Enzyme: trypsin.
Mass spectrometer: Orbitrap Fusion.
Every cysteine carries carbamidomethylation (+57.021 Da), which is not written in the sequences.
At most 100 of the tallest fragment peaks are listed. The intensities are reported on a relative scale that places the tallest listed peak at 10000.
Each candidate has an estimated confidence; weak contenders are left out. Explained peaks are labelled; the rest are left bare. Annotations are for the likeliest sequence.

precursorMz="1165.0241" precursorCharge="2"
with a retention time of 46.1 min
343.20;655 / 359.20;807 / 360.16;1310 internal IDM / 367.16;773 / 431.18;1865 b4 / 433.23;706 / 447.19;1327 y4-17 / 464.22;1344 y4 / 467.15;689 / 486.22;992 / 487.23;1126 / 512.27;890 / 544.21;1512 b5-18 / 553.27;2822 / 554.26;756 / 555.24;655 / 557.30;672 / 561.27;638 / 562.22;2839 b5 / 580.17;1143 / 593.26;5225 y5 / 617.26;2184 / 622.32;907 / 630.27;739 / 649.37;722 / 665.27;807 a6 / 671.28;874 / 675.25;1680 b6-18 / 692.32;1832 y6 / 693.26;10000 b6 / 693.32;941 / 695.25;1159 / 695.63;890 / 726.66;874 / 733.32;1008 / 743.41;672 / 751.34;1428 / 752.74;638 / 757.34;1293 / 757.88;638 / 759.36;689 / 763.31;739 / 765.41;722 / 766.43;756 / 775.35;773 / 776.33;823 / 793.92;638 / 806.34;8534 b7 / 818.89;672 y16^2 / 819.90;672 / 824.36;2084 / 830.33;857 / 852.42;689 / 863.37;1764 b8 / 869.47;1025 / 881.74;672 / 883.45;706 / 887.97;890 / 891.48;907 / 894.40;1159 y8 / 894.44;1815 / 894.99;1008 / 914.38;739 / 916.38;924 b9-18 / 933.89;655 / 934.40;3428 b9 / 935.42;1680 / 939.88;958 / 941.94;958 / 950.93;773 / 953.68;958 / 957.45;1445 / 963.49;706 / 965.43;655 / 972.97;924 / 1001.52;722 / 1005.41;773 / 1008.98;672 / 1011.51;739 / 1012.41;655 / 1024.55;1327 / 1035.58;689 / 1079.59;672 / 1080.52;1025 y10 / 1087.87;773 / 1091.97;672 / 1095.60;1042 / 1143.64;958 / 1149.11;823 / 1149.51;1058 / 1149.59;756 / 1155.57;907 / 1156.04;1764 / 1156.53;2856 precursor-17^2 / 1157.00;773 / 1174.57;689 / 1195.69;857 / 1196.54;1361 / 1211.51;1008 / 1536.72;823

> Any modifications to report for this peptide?
The answer is no.

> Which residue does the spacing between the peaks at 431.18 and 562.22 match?
Gap: 131.04 | Match: methionine (M) | Residue mass: 131.04

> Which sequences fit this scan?
SDIDMMIGASLDSVAMVEGEMK
Confidence: 99%

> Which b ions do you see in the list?
b4, b5, b6, b7, b8 and b9.

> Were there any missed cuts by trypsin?
None.

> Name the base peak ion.
m/z 693.26: b6, the first 6 residues (SDIDMM), charge 1+.